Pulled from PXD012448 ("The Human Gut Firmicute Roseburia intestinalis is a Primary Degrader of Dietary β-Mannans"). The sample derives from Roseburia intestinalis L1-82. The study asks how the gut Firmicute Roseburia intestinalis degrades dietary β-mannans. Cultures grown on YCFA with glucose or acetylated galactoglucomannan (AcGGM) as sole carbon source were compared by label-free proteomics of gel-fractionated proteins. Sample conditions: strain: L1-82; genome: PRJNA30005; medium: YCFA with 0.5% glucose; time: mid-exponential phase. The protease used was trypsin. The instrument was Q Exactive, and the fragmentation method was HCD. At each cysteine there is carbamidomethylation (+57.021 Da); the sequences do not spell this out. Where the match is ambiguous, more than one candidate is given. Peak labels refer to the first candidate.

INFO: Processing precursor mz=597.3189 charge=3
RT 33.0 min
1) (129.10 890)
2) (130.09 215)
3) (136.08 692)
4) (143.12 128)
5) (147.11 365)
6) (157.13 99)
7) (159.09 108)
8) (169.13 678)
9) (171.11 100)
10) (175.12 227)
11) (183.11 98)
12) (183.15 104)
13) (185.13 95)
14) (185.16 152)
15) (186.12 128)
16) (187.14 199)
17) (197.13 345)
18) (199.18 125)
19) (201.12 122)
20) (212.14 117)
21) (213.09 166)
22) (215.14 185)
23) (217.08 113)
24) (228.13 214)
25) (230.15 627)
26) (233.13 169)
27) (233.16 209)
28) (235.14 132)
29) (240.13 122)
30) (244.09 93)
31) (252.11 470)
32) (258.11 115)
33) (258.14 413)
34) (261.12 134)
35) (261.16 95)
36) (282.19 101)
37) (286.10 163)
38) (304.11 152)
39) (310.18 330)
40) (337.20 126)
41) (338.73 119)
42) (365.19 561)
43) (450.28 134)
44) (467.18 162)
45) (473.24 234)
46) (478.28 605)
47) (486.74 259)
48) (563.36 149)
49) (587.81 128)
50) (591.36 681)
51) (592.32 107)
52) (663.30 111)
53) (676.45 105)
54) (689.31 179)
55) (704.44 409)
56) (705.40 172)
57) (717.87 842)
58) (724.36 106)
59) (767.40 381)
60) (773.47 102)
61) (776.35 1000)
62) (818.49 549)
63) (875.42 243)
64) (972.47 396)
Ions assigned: 147.11 -> y1 +K, 310.18 -> y2 +Y, 473.24 -> y3 +Y, 689.31 -> y5 +SE, 776.35 -> y6 +S, 875.42 -> y7 +V, 972.47 -> y8 +P, 486.74 -> y8 2+, 252.11 -> b3 +GGH, 365.19 -> b4 +I, 478.28 -> b5 +I, 591.36 -> b6 +L, 704.44 -> b7 +L, 818.49 -> b8 +N, 129.10 -> y1-H2O, 130.09 -> y1-NH3, 337.20 -> a4, 450.28 -> a5, 563.36 -> a6, 676.45 -> a7, 169.13 -> internal PV-CO, 197.13 -> internal PV, 217.08 -> internal SE, 228.13 -> internal LN, 286.10 -> internal SSE-H2O, 304.11 -> internal SSE, 467.18 -> internal SSEY, 663.30 -> internal PVSSEY, 136.08 -> imm. Y
Candidate sequences:
#1 GGHIILLNPVSSEYYK: 99%
Elemental formula: C83H128N20O24
Error: -3.4 ppm
Backbone bonds with an ion: 12 of 15
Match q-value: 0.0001
Protein match: 1-(5-phosphoribosyl)-5-[(5-phosphoribosylamino)methylideneamino]imidazole-4-carboxamide isomerase (hisA, C7GAD9)
Position in protein: 53-68